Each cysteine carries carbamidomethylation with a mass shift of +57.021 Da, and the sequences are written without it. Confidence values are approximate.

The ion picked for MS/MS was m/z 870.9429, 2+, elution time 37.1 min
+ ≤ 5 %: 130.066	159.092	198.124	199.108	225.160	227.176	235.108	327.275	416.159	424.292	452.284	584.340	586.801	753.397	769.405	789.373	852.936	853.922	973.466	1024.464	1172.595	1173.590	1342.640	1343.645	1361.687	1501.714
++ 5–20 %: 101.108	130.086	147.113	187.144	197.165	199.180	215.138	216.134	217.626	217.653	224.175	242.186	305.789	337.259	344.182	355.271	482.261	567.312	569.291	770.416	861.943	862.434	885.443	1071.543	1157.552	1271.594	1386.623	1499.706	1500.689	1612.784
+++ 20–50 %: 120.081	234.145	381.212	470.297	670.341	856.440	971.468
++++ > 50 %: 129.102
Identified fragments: {"129.102": "y1-H2O", "234.145": "y2", "120.081": "Imm-F", "470.297": "b4", "971.468": "y9", "670.341": "y6", "856.440": "y8", "381.212": "y3", "147.113": "y1", "1499.706": "y13", "1386.623": "y12", "1271.594": "y11", "862.434": "p-NH3++", "569.291": "y5", "1157.552": "y10", "355.271": "b3", "242.186": "b2", "482.261": "y4", "861.943": "p-H2O++", "1071.543": "b9", "337.259": "b3-H2O", "567.312": "b5-NH3", "216.134": "y2-H2O", "130.086": "y1-NH3", "885.443": "b7", "101.108": "a1", "199.180": "int. LL-CO", "1612.784": "y14", "770.416": "b6", "224.175": "b2-H2O", "586.801": "b10++", "1343.645": "b12-NH3", "416.159": "int. DNW", "753.397": "b6-NH3", "1173.590": "b10 isotope", "789.373": "b14-NH3++", "227.176": "int. LL", "159.092": "Imm-W", "225.160": "b2-NH3", "235.108": "int. FS", "769.405": "y7", "1172.595": "b10", "452.284": "b4-H2O", "327.275": "a3", "584.340": "b5"}
Candidate: KLLDNWDSVTSTFSK
Probability: 0.99
Next best: none
Modified residues: none
Formula: C78H121N19O26
Theoretical neutral mass: 1739.8730 Da
Precursor error: -1.0 ppm
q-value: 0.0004
Species: Homo sapiens
Observed mass: 1739.871 Da
Termini: one end was not made by the enzyme

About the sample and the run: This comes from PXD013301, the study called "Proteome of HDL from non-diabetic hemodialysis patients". organism=Homo sapiens. The sample: material: HDL from plasma; clinical group: hemodialysis, non-diabetic. Enzymatic digestion was performed using trypsin. Data acquired on Q Exactive.